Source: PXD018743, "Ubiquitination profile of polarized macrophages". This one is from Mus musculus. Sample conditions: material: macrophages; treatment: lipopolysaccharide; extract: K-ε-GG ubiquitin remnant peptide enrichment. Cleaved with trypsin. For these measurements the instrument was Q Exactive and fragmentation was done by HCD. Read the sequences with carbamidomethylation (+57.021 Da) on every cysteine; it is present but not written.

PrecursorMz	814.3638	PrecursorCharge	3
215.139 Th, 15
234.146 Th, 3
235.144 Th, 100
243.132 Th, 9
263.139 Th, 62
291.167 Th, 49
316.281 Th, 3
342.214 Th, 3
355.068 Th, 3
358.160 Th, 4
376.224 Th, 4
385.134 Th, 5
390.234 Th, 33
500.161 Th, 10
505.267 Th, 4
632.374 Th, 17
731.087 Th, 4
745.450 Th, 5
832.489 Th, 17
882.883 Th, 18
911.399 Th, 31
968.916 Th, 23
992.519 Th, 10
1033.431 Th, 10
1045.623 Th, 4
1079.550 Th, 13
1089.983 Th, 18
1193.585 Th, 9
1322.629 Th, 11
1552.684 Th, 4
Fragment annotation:
* 235.14 = a2
* 263.14 = b2
* 291.17 = y3
* 390.23 = y4
* 911.40 = y16++
* 968.92 = y17++
* 882.88 = y15++
* 1089.98 = y19++
* 632.37 = y5
* 832.49 = y7
* 215.14 = internal-LE-CO
* 1079.55 = y9
* 1322.63 = y11
* 992.52 = y8
* 1033.43 = y18++
* 1193.59 = y10
* 243.13 = internal-LE
* 745.45 = y6
* 385.13 = internal-DGPD
* 376.22 = b3
* 505.27 = b4
* 358.16 = internal-LED
* 1552.68 = y13
* 234.15 = y2
* 342.21 = internal-K[+114.0429]V
Sequence: YVLEDGPDDDENSCSLK[+114.0429]VGSK
Reliability: near certain, 99%
Also possible: -
Mods: a diglycine remnant of ubiquitin on K17; Calculated monoisotopic mass: 2440.0700 Da; Bonds covered: 16 of 20; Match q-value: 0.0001; Neutral mass: 2440.070 Da